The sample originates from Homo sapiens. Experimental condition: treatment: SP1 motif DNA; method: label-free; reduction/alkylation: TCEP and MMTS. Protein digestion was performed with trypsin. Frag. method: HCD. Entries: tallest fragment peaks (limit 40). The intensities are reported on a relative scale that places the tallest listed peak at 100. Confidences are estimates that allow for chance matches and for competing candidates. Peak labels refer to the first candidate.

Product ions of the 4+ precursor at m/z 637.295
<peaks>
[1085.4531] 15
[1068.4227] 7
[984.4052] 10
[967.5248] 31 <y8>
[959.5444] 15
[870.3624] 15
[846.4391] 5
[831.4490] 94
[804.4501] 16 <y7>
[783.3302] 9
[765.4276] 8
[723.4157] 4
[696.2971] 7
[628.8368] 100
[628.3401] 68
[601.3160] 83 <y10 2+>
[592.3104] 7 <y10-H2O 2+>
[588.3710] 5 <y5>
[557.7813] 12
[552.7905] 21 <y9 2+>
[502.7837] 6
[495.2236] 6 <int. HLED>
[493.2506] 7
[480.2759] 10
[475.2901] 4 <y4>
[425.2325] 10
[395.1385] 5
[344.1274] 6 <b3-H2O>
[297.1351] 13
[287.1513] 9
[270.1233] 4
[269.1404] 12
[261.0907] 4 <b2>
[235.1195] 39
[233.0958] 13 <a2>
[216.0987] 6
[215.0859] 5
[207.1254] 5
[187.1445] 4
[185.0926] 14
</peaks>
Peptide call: EMTNSSSNHLEDPHYSELTNLK [0.90]
Mods: none; Calculated monoisotopic mass: 2545.1391 Da; Intensity explained: 27%; Source protein: BCL-6 corepressor (BCOR, Q6W2J9); Position in protein: 1174-1195; Taxon: Homo sapiens; Observed mass: 2545.151 Da; Stretches of unproven order: E1-M2, T3-D12, S16-E17, T19-K22